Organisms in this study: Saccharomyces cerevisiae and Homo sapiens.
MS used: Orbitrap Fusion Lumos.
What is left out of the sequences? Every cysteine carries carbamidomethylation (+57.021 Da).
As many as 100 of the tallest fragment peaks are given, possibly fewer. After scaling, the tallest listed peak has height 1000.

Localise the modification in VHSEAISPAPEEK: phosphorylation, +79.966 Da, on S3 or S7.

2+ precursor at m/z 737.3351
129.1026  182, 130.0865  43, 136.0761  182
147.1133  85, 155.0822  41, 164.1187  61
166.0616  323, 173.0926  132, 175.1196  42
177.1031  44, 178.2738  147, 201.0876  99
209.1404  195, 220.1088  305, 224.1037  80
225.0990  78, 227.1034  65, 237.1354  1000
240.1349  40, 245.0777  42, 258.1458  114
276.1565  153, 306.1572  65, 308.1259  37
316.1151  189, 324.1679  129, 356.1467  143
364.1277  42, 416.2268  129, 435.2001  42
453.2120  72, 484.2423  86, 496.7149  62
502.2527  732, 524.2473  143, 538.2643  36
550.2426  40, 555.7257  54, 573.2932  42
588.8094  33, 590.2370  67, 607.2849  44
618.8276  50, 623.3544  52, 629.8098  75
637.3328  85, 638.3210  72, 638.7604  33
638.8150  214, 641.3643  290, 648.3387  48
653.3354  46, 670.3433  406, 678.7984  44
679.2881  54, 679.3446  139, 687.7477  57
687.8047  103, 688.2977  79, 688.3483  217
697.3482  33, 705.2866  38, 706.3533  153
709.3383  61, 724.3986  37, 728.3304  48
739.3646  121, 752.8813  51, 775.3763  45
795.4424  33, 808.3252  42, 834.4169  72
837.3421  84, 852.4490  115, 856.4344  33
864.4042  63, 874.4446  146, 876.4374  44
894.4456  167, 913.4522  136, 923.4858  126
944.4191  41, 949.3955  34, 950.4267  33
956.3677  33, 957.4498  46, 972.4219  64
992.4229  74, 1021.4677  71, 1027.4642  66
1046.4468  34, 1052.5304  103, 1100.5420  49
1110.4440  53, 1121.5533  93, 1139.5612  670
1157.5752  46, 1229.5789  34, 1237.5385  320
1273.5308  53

Take b3 at 324.1679, b5 at 524.2473 and b6 at 637.3328: this evidence fits S7 and not S3. The location is S7: VHSEAIS[Phospho]PAPEEK.

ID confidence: confident
Explained peaks:
  237.1354 b2
  502.2527 y4
  1139.5612 y11-H3PO4
  670.3433 y6
  1237.5385 y11
  688.3483 parent-H3PO4++
  638.8150 y12-H3PO4++
  209.1404 a2
  129.1026 y1-H2O
  276.1565 y2
  706.3533 b7-H3PO4
  874.4446 b9-H3PO4
  524.2473 b5
  356.1467 PEE internal
  173.0926 EA-CO internal
  324.1679 b3
  923.4858 y9-H3PO4
  739.3646 y7-H3PO4
  852.4490 y8-H3PO4
  258.1458 y2-H2O
  1052.5304 y10-H3PO4
  687.8047 y12++
  201.0876 EA internal
  484.2423 y4-H2O
  147.1133 y1
  637.3328 b6
  837.3421 y7
  688.2977 y12++ iso1
  225.0990 HS internal
  453.2120 b4
  1021.4677 y9
  227.1034 PE internal
  306.1572 b3-H2O
  972.4219 b9
  679.2881 y12-NH3++
  1100.5420 b11-H3PO4
  728.3304 parent-H2O++
  678.7984 y12-H2O++
  130.0865 y1-NH3
  435.2001 b4-H2O
  573.2932 y5
  944.4191 a9
  1229.5789 b12-H3PO4
  950.4267 y8